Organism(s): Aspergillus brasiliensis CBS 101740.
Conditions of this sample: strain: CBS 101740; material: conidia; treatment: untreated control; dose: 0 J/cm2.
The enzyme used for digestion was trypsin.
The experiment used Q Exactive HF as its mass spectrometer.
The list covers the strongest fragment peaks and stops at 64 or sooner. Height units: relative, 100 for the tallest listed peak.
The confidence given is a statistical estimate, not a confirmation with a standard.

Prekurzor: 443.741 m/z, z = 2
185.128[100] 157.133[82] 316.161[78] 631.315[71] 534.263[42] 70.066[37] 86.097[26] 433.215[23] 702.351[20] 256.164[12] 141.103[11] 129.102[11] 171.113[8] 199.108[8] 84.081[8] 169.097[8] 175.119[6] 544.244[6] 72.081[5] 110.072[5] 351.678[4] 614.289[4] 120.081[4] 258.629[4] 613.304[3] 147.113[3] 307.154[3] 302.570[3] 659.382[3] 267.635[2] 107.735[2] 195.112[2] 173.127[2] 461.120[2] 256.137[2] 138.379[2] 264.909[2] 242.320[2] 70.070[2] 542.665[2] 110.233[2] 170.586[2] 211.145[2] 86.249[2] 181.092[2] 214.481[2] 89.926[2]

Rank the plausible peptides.
ALAPTGNSR
Probability correct: 0.99

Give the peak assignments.
185.128 = b2, 157.133 = a2, 316.161 = y6++, 631.315 = y6, 534.263 = y5, 70.066 = imm. P, 86.097 = imm. L/I, 433.215 = y4, 702.351 = y7, 256.164 = b3, 141.103 = int(AP-CO), 171.113 = int(PT-CO), 199.108 = int(PT), 169.097 = int(AP), 175.119 = y1, 351.678 = y7++, 614.289 = y6-NH3, 258.629 = y5-H2O++, 613.304 = y6-H2O, 307.154 = y6-H2O++, 267.635 = y5++

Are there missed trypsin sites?
No missed sites.